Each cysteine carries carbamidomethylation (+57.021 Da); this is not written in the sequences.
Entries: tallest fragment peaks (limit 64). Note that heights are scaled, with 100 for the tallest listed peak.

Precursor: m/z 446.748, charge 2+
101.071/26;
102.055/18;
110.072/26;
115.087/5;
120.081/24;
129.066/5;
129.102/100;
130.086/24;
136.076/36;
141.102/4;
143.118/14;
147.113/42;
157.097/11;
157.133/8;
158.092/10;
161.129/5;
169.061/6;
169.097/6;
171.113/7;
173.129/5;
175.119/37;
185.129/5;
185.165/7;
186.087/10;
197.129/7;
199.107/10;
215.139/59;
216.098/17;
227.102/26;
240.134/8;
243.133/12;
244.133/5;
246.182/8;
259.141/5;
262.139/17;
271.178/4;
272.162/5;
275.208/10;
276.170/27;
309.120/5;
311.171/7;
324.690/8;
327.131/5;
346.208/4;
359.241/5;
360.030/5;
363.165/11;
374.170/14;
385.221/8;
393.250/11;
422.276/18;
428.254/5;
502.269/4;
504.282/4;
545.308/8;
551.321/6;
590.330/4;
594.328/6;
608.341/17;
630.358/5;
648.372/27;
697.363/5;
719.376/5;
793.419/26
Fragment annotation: 101.071 Q immonium; 120.081 F immonium; 129.102 a2; 130.086 y1-NH3; 147.113 y1; 157.097 b2; 246.182 y2; 363.165 internal SQF; 393.250 y3; 504.282 y4-NH3; 590.330 y5-H2O; 608.341 y5; 719.376 y6-NH3; 793.419 y7
Top candidate: VGQSQFVK (99%)
Mods: none | Share of listed intensity explained: 35% | Protein: Coatomer subunit beta (NCU04404, Q7RZ70) | Organism: Neurospora crassa | Observed mass: 891.481 Da | Order taken from the database: S4-Q5

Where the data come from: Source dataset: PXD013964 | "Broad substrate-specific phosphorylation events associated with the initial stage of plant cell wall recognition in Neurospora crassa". Species: Neurospora crassa. Protease used: trypsin. Spectra were acquired on Q Exactive.